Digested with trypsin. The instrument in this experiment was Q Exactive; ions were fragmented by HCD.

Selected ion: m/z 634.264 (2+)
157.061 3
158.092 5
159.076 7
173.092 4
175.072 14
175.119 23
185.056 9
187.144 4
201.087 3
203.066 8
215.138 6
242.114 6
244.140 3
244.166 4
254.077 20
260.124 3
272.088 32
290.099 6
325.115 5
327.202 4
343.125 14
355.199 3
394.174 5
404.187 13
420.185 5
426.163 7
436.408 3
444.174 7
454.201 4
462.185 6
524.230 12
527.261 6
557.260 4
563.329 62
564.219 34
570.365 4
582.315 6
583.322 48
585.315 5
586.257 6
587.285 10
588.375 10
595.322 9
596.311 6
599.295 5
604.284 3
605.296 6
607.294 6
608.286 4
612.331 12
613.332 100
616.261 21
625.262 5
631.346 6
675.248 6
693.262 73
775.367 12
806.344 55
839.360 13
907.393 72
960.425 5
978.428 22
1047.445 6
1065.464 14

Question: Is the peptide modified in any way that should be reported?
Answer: Yes, specifically carbamidomethylation on C8.

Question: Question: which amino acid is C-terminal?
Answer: R = arginine.

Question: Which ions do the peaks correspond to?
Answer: 175.119 y1 +R | 404.187 y4 +GGD | 564.219 y5 +C(cam) | 693.262 y6 +E | 806.344 y7 +L | 907.393 y8 +T | 454.201 y8^2 | 978.428 y9 +A | 1065.464 y10 +S | 203.066 b2 +DS | 290.099 b3 +S | 462.185 b5 +AT | 158.092 y1-NH3 | 675.248 y6-H2O | 960.425 y9-H2O | 1047.445 y10-H2O | 524.230 y10-H2O^2 | 185.056 b2-H2O | 272.088 b3-H2O | 343.125 b4-H2O | 444.174 b5-H2O | 557.260 b6-H2O | 175.072 a2 | 625.262 precursor-H2O^2 | 159.076 int(SA) | 173.092 int(AT) | 187.144 int(TL-CO) | 215.138 int(TL) | 242.114 int(SAT-H2O) | 260.124 int(SAT)

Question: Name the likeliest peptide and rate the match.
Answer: DSSATLEC(cam)GGDR
Probability: 99%
Lower-ranked matches: none close

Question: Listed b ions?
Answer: b2, b3 and b5.